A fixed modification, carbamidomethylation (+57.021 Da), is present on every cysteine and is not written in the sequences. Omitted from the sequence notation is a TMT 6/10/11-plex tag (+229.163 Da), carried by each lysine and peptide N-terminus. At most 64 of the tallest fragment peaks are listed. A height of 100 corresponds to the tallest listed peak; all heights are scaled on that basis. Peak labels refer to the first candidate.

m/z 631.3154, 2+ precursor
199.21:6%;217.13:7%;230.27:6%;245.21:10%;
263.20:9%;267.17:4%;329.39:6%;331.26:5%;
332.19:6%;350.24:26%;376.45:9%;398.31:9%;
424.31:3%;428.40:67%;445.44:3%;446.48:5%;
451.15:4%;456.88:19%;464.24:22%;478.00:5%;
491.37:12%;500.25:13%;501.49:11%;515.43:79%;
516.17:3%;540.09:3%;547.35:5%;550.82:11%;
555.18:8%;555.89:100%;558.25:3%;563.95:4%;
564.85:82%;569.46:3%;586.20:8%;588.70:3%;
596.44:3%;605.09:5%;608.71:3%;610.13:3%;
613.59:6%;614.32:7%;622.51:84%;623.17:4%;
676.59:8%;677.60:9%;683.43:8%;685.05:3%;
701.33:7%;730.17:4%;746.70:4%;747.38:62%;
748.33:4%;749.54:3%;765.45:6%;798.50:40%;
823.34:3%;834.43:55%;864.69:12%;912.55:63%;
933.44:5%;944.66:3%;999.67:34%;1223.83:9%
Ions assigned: y2 263.20 | y3 350.24 | y4 464.24 | y6 747.38 | y7 834.43 | y8 933.44 | b1 329.39 | b2 428.40 | b3 515.43 | b5 798.50 | b6 912.55 | b7 999.67 | y2-H2O 245.21 | y3-H2O 332.19 | prec-H2O^2+ 622.51 | y6 isotope 748.33
Top hit: VVSPWNSED - very strong
Modified residues: only the fixed ones
Chemical formula: C53[13C]4H85N12[15N]O19
Monoisotopic mass: 1260.6189 Da
Precursor mass error: -2.1 ppm
Matched intensity: 55%
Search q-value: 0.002
Source protein: Pyruvate dehydrogenase E1 component subunit beta, mitochondrial (Pdhb, Q9D051)
Position in protein: 174-182
Neutral mass: 1260.616 Da
Cleavage: one end was not made by the enzyme
Stretches of unproven order: P4-W5, E8-D9

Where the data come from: The sample under study is from Mus musculus. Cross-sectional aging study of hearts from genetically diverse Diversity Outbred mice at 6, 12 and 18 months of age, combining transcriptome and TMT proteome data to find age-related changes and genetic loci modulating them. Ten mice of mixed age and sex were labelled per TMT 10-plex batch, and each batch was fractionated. The sample: strain: Diversity Outbred; material: heart; mixed in run: 10 mice of ages 6, 12 and 18 months, both sexes. Enzyme: trypsin. Measured on Orbitrap Fusion (CID). Fragment masses are of low resolution, good to about 0.5 m/z.